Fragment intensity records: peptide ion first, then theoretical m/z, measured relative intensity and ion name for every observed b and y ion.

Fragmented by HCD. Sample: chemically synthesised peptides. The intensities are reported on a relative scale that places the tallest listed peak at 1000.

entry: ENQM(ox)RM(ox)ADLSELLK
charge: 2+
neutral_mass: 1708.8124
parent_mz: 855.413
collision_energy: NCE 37
#Mass|height|annotation
147.113|1000|y1
244.093|61|b2
260.197|780|y2
373.281|237|y3
502.324|88|y4
504.697|195|b8^2+
561.239|55|b9^2+
589.356|86|y5
702.440|203|y6
817.467|44|y7
1008.387|212|b8
1337.546|132|b11

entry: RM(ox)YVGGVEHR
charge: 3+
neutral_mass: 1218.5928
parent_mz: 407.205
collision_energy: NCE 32
#Mass|height|annotation
156.593|67|y2^2+
175.119|470|y1
270.648|52|y4^2+
283.641|29|b4^2+
299.159|72|y5^2+
304.144|490|b2
312.178|644|y2
327.670|71|y6^2+
441.220|677|y3
467.207|696|b3
540.289|130|y4
566.276|88|b4
597.310|281|y5
623.297|70|b5
654.332|1000|y6
680.318|300|b6
753.400|41|y7

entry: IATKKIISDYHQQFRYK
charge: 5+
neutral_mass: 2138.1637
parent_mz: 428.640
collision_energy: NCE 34
#Mass|height|annotation
147.113|810|y1
185.128|340|b2
271.687|55|b5^2+
307.176|36|y4^2+
310.176|211|y2
328.229|49|b6^2+
336.179|276|y7^3+
390.533|261|y8^3+
414.271|28|b4
435.235|136|y6^2+
457.886|35|y10^3+
466.277|333|y3
503.764|991|y7^2+
542.366|230|b5
575.974|68|y13^3+
585.296|972|y8^2+
613.346|569|y4
618.672|89|y14^3+
642.810|506|y9^2+
655.450|55|b6
686.326|1000|y10^2+
741.404|727|y5
742.868|388|y11^2+
799.410|239|y12^2+
863.457|130|y13^2+
869.463|840|y6
1006.522|188|y7
1169.585|63|y8
1371.644|37|y10

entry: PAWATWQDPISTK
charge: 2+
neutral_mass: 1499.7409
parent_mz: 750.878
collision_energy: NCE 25
#Mass|height|annotation
147.113|79|y1
169.097|391|b2
248.160|159|y2
335.193|348|y3
355.176|645|b3
426.214|709|b4
448.277|13|y4
487.751|10|y8^2+
527.261|392|b5
538.275|35|y9^2+
545.329|1000|y5
660.356|418|y6
666.833|513|y11^2+
702.351|55|y12^2+
713.341|196|b6
788.415|498|y7
841.399|173|b7
956.426|506|b8
974.494|769|y8
1075.542|952|y9
1146.579|614|y10
1166.563|125|b10
1253.595|41|b11
1332.658|333|y11
1354.643|11|b12
1403.695|71|y12

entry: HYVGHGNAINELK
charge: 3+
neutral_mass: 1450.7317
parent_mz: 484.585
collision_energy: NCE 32
#Mass|height|annotation
147.113|851|y1
260.197|676|y2
297.643|600|b5^2+
301.130|584|b2
326.154|313|b6^2+
383.175|1000|b7^2+
400.198|194|b3
418.694|985|b8^2+
457.219|616|b4
475.236|510|b9^2+
498.267|184|y9^2+
503.282|408|y4
526.778|140|y10^2+
532.257|785|b10^2+
596.778|542|b11^2+
616.366|259|y5
657.844|271|y12^2+
687.404|299|y6
836.380|152|b8
858.468|313|y8

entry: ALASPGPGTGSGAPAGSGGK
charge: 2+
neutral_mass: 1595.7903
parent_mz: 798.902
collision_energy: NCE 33
#Mass|height|annotation
147.113|106|y1
256.166|208|b3
343.198|190|b4
405.209|129|y5
550.770|397|y14^2+
573.299|538|y7
579.281|288|y15^2+
627.807|1000|y16^2+
671.323|288|y17^2+
701.358|162|y9
763.384|86|y19^2+
788.390|116|y10
845.411|189|y11
946.459|123|y12
1003.480|106|y13
1100.533|226|y14
1157.555|322|y15
1254.607|392|y16

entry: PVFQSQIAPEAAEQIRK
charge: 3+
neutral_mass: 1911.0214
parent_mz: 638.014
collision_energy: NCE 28
#Mass|height|annotation
147.113|221|y1
197.128|527|b2
303.214|60|y2
344.197|83|b3
408.240|57|y7^2+
416.298|60|y3
472.255|125|b4
472.762|61|y8^2+
521.288|803|y9^2+
556.807|212|y10^2+
559.287|91|b5
613.349|74|y11^2+
677.378|69|y12^2+
687.346|424|b6
720.894|425|y13^2+
744.436|167|y6
784.923|259|y14^2+
800.430|233|b7
815.473|179|y7
858.457|1000|y15^2+
871.467|346|b8
907.992|161|y16^2+
944.516|79|y8
1041.569|667|y9
1097.563|110|b10
1112.606|175|y10

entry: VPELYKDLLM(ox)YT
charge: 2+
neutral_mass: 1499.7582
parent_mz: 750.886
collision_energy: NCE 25
#Mass|height|annotation
120.066|48|y1
197.128|358|b2
283.129|820|y2
326.171|336|b3
430.164|315|y3
439.255|243|b4
536.308|22|b9^2+
543.248|94|y4
602.318|220|b5
609.826|589|b10^2+
656.332|36|y5
691.357|392|b11^2+
701.352|1000|y11^2+
730.413|78|b6
845.440|88|b7
899.454|175|y7
958.524|194|b8
1062.518|302|y8
1071.609|367|b9
1175.602|248|y9
1218.644|413|b10
1304.644|259|y10
1401.697|53|y11

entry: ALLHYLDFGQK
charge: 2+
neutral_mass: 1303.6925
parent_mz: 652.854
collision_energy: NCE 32
#Mass|height|annotation
147.113|254|y1
185.128|414|b2
275.171|76|y2
298.213|45|b3
332.193|189|y3
413.727|12|b7^2+
435.271|322|b4
479.261|712|y4
487.261|10|b8^2+
504.251|1000|y8^2+
515.771|13|b9^2+
560.793|303|y9^2+
594.288|199|y5
598.335|232|b5
617.335|74|y10^2+
707.372|350|y6
711.419|93|b6
826.446|257|b7
870.436|806|y7
973.514|64|b8
1007.495|409|y8
1030.536|81|b9
1120.579|118|y9
1158.594|45|b10

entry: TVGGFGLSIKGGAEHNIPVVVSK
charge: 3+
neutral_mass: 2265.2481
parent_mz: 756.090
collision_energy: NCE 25
#Mass|height|annotation
147.113|81|y1
201.123|481|b2
234.145|183|y2
258.145|69|b3
315.166|68|b4
333.213|106|y3
432.282|58|y4
462.235|39|b5
496.798|123|y9^2+
519.256|25|b6
628.403|258|y6
632.340|35|b7
653.859|55|y13^2+
706.370|92|b15^2+
717.907|112|y14^2+
719.372|38|b8
763.392|173|b16^2+
774.449|120|y15^2+
817.965|349|y16^2+
819.934|174|b17^2+
855.530|102|y8
874.507|82|y17^2+
903.018|394|y18^2+
917.994|95|b19^2+
967.528|56|b20^2+
976.552|123|y19^2+
1005.063|126|y20^2+
1017.063|66|b21^2+
1017.573|76|b11
1033.573|1000|y21^2+